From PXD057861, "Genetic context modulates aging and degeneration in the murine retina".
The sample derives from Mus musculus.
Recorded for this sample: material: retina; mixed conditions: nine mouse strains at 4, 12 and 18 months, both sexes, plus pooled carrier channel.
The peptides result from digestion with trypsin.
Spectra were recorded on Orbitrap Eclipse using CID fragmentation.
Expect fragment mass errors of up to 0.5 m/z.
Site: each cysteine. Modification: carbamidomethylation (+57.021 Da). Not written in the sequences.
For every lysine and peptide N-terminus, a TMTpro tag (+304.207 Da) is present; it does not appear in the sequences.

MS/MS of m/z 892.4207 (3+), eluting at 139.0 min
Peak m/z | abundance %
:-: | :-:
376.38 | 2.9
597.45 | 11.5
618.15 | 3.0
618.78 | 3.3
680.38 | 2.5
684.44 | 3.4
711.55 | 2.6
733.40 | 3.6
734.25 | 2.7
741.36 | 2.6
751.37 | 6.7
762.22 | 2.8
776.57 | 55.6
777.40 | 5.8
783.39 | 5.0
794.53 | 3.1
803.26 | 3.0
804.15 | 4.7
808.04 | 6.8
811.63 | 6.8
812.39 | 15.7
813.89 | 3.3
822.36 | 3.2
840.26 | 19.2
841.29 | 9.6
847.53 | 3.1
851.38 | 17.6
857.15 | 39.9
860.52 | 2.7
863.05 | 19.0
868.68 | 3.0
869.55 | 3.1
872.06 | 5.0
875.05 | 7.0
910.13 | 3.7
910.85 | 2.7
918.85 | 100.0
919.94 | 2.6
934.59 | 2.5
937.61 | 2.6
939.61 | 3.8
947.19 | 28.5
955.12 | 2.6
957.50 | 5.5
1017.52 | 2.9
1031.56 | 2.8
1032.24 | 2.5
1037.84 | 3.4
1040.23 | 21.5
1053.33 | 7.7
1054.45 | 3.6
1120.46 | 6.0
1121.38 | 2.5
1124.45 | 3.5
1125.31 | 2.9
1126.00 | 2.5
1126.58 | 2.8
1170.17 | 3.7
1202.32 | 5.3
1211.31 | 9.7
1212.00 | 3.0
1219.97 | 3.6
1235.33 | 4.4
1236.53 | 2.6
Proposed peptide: VYINYYDMNAANVGWN[Deamidated]GSTFA
Assignment confidence: very likely
Other possibilities: -
Molecular formula: C116[13C]7H172N26[15N]2O37S
Error: +2.5 ppm
Explained intensity: 58%
Bond coverage: 9 of 20
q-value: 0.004
Taxon: Mus musculus
Residues the ladder does not order: V1-I3, D7-A10, N12-V13, N16-A21
Peak identities:
918.85: b13++
776.57: b10++
947.19: b14++
1040.23: b15++
840.26: y8
812.39: b11++
597.45: y6
1211.31: b19-H2O++
841.29: y8 13C
1053.33: y10
1120.46: b6
957.50: b5
783.39: y7
1054.45: y10 13C
1124.45: y11
794.53: b4
1125.31: y11 13C
680.38: b3
1121.38: b6 13C